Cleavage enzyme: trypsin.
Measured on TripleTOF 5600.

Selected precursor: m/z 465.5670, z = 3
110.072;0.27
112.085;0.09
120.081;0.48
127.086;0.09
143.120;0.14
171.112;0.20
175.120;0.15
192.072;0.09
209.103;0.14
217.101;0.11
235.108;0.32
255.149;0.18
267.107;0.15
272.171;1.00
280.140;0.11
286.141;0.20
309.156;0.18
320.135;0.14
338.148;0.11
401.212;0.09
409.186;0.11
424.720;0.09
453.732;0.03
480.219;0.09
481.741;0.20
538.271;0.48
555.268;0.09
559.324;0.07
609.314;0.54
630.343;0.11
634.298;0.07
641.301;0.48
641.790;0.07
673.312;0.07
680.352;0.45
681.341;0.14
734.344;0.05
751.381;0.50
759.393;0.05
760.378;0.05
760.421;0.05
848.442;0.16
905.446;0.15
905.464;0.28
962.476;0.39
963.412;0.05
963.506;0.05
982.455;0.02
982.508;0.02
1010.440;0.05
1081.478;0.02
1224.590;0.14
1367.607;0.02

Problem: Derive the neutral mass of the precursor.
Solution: With 1.00728 as the proton mass, (m/z − 1.00728) × 3 = 1393.679 Da.

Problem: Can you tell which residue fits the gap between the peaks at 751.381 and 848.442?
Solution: Gap of 97.061 observed, consistent with residue mass 97.053 for proline (P).

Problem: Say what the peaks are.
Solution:
* 110.072 = immonium H
* 112.085 = immonium R-NH3
* 120.081 = immonium F
* 143.120 = a2
* 171.112 = b2
* 175.120 = y1
* 209.103 = int AH
* 255.149 = y2-NH3
* 267.107 = int HE
* 272.171 = y2
* 280.140 = int AAH
* 286.141 = b3
* 401.212 = y3
* 424.720 = y8(2+)
* 481.741 = y10(2+)
* 538.271 = y4
* 555.268 = y11(2+)
* 609.314 = y5
* 641.301 = y13(2+)
* 680.352 = y6
* 734.344 = y7-NH3
* 751.381 = y7
* 848.442 = y8
* 905.464 = y9
* 962.476 = y10
* 1224.590 = y12

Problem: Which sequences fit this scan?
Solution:
* LGDFGGPAAAHEPR 99%

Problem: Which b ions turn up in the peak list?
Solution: b2 and b3.

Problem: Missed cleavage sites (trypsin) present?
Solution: None present.

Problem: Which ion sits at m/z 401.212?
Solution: The peak at m/z 401.212 belongs to y3, i.e. the last 3 residues (EPR), charge 1+.